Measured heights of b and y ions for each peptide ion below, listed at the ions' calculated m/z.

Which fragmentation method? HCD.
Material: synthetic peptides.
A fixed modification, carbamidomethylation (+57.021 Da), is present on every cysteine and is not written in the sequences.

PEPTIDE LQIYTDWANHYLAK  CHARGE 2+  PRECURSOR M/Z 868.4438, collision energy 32
147.1128	70	y1
218.1499	90	y2
242.1499	999	b2
331.2340	60	y3
355.2340	200	b3
494.2973	80	y4
501.7614	20	y8(2+)
518.2973	10	b4
609.7988	40	y10(2+)
631.3562	100	y5
691.3304	70	y11(2+)
745.3992	90	y6
747.8724	70	y12(2+)
816.4363	130	y7
1002.5156	170	y8
1117.5425	140	y9
1218.5902	230	y10
1381.6536	220	y11
1405.6536	20	b11
1494.7375	120	y12

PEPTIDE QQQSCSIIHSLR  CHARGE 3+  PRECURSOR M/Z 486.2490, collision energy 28
175.1190	110	y1
256.6506	320	y4(2+)
257.1244	120	b2
288.2030	30	y2
313.1927	290	y5(2+)
369.7347	120	y6(2+)
375.2350	350	y3
413.2507	609	y7(2+)
493.2660	500	y8(2+)
512.2939	949	y4
536.7820	999	y9(2+)
541.7560	20	b9(2+)
600.8113	280	y10(2+)
625.3780	659	y5
738.4621	140	y6
825.4941	220	y7
985.5248	30	y8

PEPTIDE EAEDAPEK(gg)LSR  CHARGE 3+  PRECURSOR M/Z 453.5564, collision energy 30
175.1190	130	y1
201.0870	40	b2
262.1510	180	y2
309.1901	70	y4(2+)
373.7114	10	y5(2+)
375.2350	240	y3
422.2378	999	y6(2+)
457.7563	120	y7(2+)
515.2698	50	y8(2+)
617.3729	120	y4
746.4155	100	y5
843.4683	110	y6
914.5054	10	y7

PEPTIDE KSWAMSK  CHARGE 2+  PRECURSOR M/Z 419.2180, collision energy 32
147.1128	389	y1
216.1343	234	b2
234.1448	597	y2
346.1653	104	b6(2+)
365.1853	493	y3
402.2136	39	b3
436.2224	467	y4
473.2507	91	b4
604.2912	65	b5
622.3018	337	y5
691.3232	117	b6
709.3338	999	y6

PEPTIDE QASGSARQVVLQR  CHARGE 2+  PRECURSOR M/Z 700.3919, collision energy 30
200.1030	360	b2
303.1775	90	y2
416.2616	390	y3
492.7647	80	b10(2+)
515.3300	320	y4
600.8440	80	y11(2+)
614.3984	90	y5
636.3625	130	y12(2+)
742.4570	220	y6
885.4537	100	b9
984.5221	460	b10
1097.6062	410	b11
1225.6648	999	b12

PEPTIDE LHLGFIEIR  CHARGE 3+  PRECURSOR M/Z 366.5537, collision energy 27
175.1190	230	y1
251.1503	270	b2
265.6685	30	y4(2+)
288.2030	569	y2
364.2343	110	b3
417.2456	999	y3
421.2558	180	b4
530.3297	130	y4
568.3242	490	b5
681.4083	40	b6

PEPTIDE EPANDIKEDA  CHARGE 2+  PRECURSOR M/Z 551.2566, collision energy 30
205.0819	460	y2
227.1026	40	b2
298.1397	50	b3
334.1245	70	y3
402.6903	40	y7(2+)
438.2089	70	y8(2+)
462.2195	999	y4
486.7353	430	y9(2+)
527.2096	30	b5
575.3035	500	y5
690.3304	450	y6
804.3734	340	y7
875.4105	310	y8

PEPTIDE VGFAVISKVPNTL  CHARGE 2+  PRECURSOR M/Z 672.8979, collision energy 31
132.1019	20	y1
157.0972	50	b2
233.1496	100	y2
304.1656	470	b3
375.2027	729	b4
444.2453	999	y4
474.2711	270	b5
543.3137	150	y5
587.3552	70	b6
671.4086	120	y6
674.3872	30	b7
758.4407	460	y7
802.4822	90	b8
871.5247	579	y8
901.5505	270	b9
970.5931	220	y9
1041.6302	110	y10
1112.6462	20	b11
1245.7201	20	y12

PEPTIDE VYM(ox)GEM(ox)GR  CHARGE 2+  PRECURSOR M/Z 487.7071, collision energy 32
175.1190	20	y1
232.1404	60	y2
263.1390	240	b2
283.1236	20	y5(2+)
356.6413	160	y6(2+)
379.1758	100	y3
410.1744	60	b3
438.1729	260	y7(2+)
508.2184	60	y4
565.2399	999	y5
712.2753	659	y6
875.3386	130	y7

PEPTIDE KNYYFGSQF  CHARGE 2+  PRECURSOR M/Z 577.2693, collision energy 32
166.0863	999	y1
243.1452	140	b2
294.1448	130	y2
358.6738	40	b5(2+)
406.2085	190	b3
569.2719	490	b4
585.2667	60	y5
716.3402	340	b5
773.3617	310	b6
860.3937	240	b7
988.4523	150	b8

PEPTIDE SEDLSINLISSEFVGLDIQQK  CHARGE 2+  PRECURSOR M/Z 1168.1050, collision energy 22
275.1714	77	y2
403.2299	230	y3
445.1929	77	b4
516.3140	230	y4
631.3409	384	y5
632.3326	77	y11(2+)
744.4250	77	y6
759.3519	77	b7
801.4465	845	y7
872.4360	384	b8
900.5149	307	y8
985.5201	307	b9
1047.5834	307	y9
1159.5841	692	b11
1176.6259	230	y10
1263.6580	307	y11
1350.6899	999	y12
1435.6951	77	b13
1463.7740	384	y13
1534.7635	154	b14
1576.8582	154	y14
1690.9010	307	y15

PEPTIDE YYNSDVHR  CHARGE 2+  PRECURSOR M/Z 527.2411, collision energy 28
175.1190	70	y1
312.1779	60	y2
327.1339	220	b2
364.1777	110	y6(2+)
411.2463	90	y3
441.1768	50	b3
445.7094	180	y7(2+)
526.2732	90	y4
613.3052	250	y5
643.2358	20	b5
727.3482	999	y6
879.3632	20	b7
890.4115	180	y7